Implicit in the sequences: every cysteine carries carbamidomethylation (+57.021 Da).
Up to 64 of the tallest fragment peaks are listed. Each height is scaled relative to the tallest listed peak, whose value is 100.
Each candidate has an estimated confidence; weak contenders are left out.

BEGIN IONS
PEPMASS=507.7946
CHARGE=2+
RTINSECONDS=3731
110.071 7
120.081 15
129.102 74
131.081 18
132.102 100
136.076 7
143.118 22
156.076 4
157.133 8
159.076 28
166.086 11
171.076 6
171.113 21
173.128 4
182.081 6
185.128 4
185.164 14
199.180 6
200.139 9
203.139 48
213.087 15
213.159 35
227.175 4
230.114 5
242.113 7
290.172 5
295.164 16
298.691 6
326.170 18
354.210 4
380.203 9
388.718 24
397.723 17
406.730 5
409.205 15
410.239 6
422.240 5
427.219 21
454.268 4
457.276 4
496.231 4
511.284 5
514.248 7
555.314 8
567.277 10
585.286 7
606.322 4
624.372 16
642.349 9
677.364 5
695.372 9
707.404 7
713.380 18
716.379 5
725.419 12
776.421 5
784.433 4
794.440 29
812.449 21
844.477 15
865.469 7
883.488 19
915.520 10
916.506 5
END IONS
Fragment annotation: internal SA-CO = 131.08 | y1 = 132.10 | a2 = 143.12 | internal SA = 159.08 | b2 = 171.11 | y2-H2O = 185.13 | internal AK = 200.14 | y2 = 203.14 | internal PD = 213.09 | y3 = 290.17 | internal PDL = 326.17 | b7-H2O^2 = 354.21 | b8-H2O^2 = 397.72 | b8^2 = 406.73 | internal PDLT = 427.22 | internal KPDL = 454.27 | b5 = 511.28 | internal PDLTS = 514.25 | internal PDLTSA = 585.29 | b6 = 624.37 | b7-H2O = 707.40 | y7 = 716.38 | b7 = 725.42 | b8-H2O = 794.44 | b8 = 812.45 | y8 = 844.48 | b9-H2O = 865.47 | b9 = 883.49 | y9 = 915.52
Best match: VAKPDLTSAL
Assignment confidence: 99%
Not ruled out: none in contention
Mass error: -1.0 ppm; Matched intensity: 57%; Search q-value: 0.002; Protein's organism: Homo sapiens; Order not shown by the fragments: P4-D5

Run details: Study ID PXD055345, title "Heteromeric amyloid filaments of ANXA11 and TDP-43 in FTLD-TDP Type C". The origin of the sample is Homo sapiens. Sample conditions: material: prefrontal cortex, sarkosyl-insoluble filament extract; clinical group: FTLD-TDP type C; extract: sarkosyl-insoluble, chymotrypsin digest; fraction: 2. Proteins were subjected to digestion with chymotrypsin. Data were collected with HCD fragmentation on Q Exactive Plus.